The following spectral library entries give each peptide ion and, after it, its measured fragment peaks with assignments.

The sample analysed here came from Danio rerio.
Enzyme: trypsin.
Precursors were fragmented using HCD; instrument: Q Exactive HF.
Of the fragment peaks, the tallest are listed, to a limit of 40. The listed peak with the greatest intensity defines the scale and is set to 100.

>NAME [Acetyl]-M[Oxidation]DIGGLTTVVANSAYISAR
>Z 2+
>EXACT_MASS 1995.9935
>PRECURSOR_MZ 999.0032
#m/z;rel. int. [%];Annotation
159.0917;15;
175.1185;26;y1
190.0531;31;b1
201.1233;27;int TV
215.1376;19;int LT
283.0215;20;
303.9789;53;
305.0812;40;b2
333.1870;38;y3
390.1696;19;a3
418.1668;37;b3
430.2277;23;
475.1851;17;b4
532.2076;81;b5
643.8154;32;
645.2863;38;b6
690.3373;23;
746.3406;16;b7
767.4046;16;y7
811.3620;25;
829.3774;17;b8-H2O
836.4455;15;
864.4356;14;y8-NH3
881.4465;19;y8
883.4541;18;
897.4464;14;
928.4310;24;b9-H2O
952.4786;63;y9
989.9964;17;prec-H2O(2+)
1051.5536;100;y10
1111.8839;15;
1150.6117;31;y11
1212.0918;17;
1251.6611;21;y12
1286.6381;20;
1346.6610;18;
1352.7089;50;y13
1353.6938;30;
1579.8279;24;y16
1580.8568;25;
How sure: high

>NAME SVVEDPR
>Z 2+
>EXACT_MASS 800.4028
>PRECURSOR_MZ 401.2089
#m/z;rel. int. [%];Annotation
159.1132;61;a2
173.0924;8;
175.1190;14;y1
187.1082;19;b2
201.0871;7;
215.1396;15;
217.5626;14;
217.5901;16;
225.1243;4;
242.1492;5;
243.1340;11;
255.1454;4;y2-NH3
266.1250;3;
272.1723;100;y2
277.3331;3;
294.1411;4;
303.9948;9;
327.1709;6;
331.2097;7;
342.9988;4;
371.2413;4;
387.1991;4;y3
460.2509;5;
470.9382;4;
488.2487;8;
559.3206;36;
561.3004;36;
601.3284;11;
615.3094;21;y5
672.3322;8;
688.3619;14;
775.4321;5;
How sure: fairly high